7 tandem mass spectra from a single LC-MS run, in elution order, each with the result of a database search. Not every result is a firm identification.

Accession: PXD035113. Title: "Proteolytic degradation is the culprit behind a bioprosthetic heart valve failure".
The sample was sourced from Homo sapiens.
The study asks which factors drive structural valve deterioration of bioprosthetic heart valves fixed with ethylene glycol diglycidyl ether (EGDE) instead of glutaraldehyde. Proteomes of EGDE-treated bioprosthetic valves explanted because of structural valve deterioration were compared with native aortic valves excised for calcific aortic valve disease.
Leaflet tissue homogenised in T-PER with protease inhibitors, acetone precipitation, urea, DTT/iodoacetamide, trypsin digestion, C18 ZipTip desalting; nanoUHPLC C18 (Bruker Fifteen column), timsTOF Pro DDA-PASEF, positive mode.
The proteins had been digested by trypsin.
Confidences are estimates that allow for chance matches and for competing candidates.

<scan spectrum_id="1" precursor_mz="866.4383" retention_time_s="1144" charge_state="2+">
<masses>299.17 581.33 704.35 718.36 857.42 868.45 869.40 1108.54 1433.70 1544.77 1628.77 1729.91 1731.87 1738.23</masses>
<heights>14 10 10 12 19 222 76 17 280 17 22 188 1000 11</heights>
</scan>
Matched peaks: 1108.54 is y9 | 1433.70 is y12 | 299.17 is b2 | 857.42 is precursor-H2O++ | 1731.87 is precursor
Putative peptide: (+57.02)-LQPLDFKENAEQSR (low)
Precursor neutral mass: 1730.862 Da

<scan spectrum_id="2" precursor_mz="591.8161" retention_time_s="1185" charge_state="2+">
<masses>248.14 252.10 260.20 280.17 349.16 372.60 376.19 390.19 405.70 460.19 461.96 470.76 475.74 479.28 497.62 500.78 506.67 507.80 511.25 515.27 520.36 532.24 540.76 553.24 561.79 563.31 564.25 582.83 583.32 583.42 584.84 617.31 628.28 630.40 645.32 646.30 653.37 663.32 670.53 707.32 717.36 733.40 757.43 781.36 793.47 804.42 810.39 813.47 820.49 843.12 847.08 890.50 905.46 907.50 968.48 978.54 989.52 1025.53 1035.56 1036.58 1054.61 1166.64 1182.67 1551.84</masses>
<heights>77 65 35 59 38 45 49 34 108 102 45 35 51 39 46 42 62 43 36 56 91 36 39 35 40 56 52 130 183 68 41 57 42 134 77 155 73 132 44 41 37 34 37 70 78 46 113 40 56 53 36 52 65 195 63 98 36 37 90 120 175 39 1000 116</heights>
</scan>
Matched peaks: 630.40 is y5 | 793.47 is y6 | 907.50 is y7 | 978.54 is y8 | 553.24 is b4 | 781.36 is b6 | 248.14 is a2
Putative peptide: (+57.02)-FANYIDKVR (very low)
Precursor neutral mass: 1181.618 Da

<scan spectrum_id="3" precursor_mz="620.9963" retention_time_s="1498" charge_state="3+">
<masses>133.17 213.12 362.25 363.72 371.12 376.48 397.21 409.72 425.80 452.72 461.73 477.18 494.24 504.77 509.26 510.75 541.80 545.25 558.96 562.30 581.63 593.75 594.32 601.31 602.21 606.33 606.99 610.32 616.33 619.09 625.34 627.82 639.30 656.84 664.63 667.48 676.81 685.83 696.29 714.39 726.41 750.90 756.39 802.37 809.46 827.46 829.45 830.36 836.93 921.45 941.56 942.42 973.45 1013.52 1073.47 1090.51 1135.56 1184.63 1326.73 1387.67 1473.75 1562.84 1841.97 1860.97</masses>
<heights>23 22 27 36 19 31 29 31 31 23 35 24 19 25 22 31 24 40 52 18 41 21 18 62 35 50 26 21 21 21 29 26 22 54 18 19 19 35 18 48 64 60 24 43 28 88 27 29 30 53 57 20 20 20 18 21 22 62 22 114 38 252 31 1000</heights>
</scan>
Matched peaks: 726.41 is y6 | 827.46 is y7 | 656.84 is y11++ | 1562.84 is y13 | 921.45 is b7 | 1135.56 is b9 | 1387.67 is b11 | 809.46 is y7-H2O | 836.93 is y14-H2O++ | 452.72 is b7-NH3++ | 509.26 is b8-NH3++ | 627.82 is b10-H2O++ | 685.83 is b11-NH3++ | 1860.97 is precursor | 494.24 is int. HLEN
Putative peptide: (+57.02)-LQHLENELTHDIITK (very low); alternatively LQH(+57.02)LENELTHDIITK (very low)
Precursor neutral mass: 1859.967 Da

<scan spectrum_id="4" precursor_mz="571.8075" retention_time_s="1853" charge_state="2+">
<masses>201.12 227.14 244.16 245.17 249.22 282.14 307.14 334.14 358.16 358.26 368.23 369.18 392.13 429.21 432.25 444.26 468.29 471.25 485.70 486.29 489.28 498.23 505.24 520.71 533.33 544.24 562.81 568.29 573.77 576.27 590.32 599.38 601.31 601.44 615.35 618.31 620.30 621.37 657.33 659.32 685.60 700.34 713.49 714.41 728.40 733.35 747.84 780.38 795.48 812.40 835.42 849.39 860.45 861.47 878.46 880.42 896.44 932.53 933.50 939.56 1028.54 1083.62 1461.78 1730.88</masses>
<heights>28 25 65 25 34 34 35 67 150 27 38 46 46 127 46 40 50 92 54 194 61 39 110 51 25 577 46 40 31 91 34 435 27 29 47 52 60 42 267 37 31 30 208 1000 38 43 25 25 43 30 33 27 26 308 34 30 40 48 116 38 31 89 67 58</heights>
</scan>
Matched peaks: 244.16 is y2 | 486.29 is y4 | 599.38 is y5 | 714.41 is y6 | 861.47 is y7 | 932.53 is y8 | 282.14 is b3 | 429.21 is b4 | 544.24 is b5 | 657.33 is b6 | 227.14 is y2-NH3 | 468.29 is y4-H2O | 562.81 is precursor-H2O++ | 334.14 is int. AFD | 358.16 is int. DLE
Putative peptide: (-18.01)-EVAFDLEIPK (moderate)
Precursor neutral mass: 1141.600 Da

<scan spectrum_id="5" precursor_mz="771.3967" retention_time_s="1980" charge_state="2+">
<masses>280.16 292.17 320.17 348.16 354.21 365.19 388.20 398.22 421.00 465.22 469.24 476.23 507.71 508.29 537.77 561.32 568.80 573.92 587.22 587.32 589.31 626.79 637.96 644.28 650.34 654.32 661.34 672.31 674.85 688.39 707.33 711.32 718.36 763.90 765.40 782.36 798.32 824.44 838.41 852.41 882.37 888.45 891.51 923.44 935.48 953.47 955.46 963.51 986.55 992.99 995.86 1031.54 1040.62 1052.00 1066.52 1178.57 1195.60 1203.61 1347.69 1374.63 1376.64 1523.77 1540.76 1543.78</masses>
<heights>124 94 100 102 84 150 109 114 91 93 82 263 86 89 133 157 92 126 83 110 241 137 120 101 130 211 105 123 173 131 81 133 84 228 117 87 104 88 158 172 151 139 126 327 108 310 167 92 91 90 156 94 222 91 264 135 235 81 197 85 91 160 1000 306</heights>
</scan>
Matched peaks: 654.32 is y5 | 824.44 is y7 | 953.47 is y8 | 365.19 is b3 | 476.23 is b4 | 589.31 is b5 | 718.36 is b6 | 388.20 is b7++ | 888.45 is b8 | 568.80 is b10++ | 935.48 is y8-H2O | 348.16 is b3-NH3
Putative peptide: LNHQ(-17.03)LEGLTFQMK (very low); alternatively LN(-17.03)HQLEGLTFQMK (very low)
Precursor neutral mass: 1540.779 Da

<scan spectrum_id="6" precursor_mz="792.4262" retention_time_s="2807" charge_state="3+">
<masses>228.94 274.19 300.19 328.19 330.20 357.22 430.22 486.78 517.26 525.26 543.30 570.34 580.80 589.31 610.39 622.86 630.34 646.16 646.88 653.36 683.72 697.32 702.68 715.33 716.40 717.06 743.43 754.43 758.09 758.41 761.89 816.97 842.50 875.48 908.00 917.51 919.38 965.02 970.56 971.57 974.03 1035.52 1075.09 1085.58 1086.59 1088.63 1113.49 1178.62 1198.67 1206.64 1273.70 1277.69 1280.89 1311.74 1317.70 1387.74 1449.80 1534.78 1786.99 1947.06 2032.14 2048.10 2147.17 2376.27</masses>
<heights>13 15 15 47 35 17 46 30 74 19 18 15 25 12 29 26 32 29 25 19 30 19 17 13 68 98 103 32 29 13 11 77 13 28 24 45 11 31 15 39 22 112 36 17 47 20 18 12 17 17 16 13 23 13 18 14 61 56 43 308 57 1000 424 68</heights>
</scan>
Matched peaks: 517.26 is y5 | 630.34 is y6 | 743.43 is y7 | 842.50 is y8 | 970.56 is y9 | 1085.58 is y10 | 543.30 is y10++ | 1198.67 is y11 | 1311.74 is y12 | 1947.06 is y18 | 974.03 is y18++ | 2048.10 is y19 | 2147.17 is y20 | 328.19 is b3 | 715.33 is b7 | 589.31 is b11++ | 716.40 is y13-NH3++ | 908.00 is y17-H2O++ | 965.02 is y18-H2O++ | 525.26 is b5-H2O | 697.32 is b7-H2O | 580.80 is b11-NH3++ | 1273.70 is b12-NH3 | 1387.74 is b13-H2O | 758.41 is b14-H2O++ | 300.19 is a3
Putative peptide: DIVTNN(+0.98)GVIHLIDQVLIPDSAK (high); alternatively DIVTN(+0.98)NGVIHLIDQVLIPDSAK (very low)
Precursor neutral mass: 2374.257 Da

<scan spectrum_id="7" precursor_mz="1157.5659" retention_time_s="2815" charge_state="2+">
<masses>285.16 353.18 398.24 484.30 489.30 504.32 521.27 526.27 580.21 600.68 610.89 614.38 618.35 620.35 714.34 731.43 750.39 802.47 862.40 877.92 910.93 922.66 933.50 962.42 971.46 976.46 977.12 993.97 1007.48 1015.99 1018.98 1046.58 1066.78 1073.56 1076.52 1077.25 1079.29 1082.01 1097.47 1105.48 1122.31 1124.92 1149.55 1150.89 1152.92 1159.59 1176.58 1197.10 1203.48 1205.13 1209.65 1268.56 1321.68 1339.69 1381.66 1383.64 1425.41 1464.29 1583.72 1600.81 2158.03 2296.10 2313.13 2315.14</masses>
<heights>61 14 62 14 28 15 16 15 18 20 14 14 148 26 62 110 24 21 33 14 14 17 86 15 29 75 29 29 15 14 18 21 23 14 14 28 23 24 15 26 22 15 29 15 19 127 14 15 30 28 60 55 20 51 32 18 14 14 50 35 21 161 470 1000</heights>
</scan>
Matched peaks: 489.30 is y4 | 618.35 is y5 | 731.43 is y6 | 802.47 is y7 | 933.50 is y8 | 1046.58 is y9 | 1209.65 is y10 | 1600.81 is y13 | 2158.03 is y18 | 285.16 is b2 | 398.24 is b3 | 714.34 is b6 | 976.46 is b8 | 1105.48 is b9 | 1268.56 is b10 | 1583.72 is b13 | 1321.68 is y11-NH3
Putative peptide: (+57.02)-VQLSNDFDEYIMAIEQTIK (high)
Precursor neutral mass: 2313.117 Da